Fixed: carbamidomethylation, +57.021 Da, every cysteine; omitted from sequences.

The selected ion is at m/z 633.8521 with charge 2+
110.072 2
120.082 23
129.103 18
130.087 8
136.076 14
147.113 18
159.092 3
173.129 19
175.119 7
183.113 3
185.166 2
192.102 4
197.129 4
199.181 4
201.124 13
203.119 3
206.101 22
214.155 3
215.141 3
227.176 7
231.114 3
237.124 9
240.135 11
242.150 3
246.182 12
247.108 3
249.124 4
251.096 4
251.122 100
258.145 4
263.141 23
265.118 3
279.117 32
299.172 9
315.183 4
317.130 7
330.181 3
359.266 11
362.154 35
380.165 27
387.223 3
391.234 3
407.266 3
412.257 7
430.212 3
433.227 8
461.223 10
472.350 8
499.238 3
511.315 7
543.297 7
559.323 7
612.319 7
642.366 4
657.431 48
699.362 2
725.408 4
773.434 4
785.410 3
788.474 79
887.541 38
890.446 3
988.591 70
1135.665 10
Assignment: MFTVMGQLLVK, probability 0.99
PTMs: none | Monoisotopic mass: 1265.6876 Da | Precursor error: +1.6 ppm | Intensity explained: 77% | Protein's organism: Homo sapiens | Precursor neutral mass: 1265.690 Da | Residues whose order the peaks leave open: G6-Q7
What each peak is:
120.082 imm F
129.103 y1-H2O
130.087 y1-NH3
147.113 y1
173.129 internal-TV-CO
183.113 internal-TV-H2O
199.181 internal-LL-CO
201.124 internal-TV
214.155 internal-QL-CO
227.176 internal-LL
231.114 internal-FT-H2O
242.150 internal-QL
246.182 y2
249.124 internal-FT
251.122 a2
279.117 b2
299.172 internal-GQL
317.130 internal-MGQ
359.266 y3
362.154 b3-H2O
380.165 b3
412.257 internal-GQLL
430.212 internal-MGQL
461.223 b4-H2O
472.350 y4
559.323 y10-H2O^2+
657.431 y6
788.474 y7
887.541 y8
988.591 y9
1135.665 y10

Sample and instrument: Derived from Homo sapiens. For digestion, trypsin was used. Tandem mass spectra were obtained by HCD.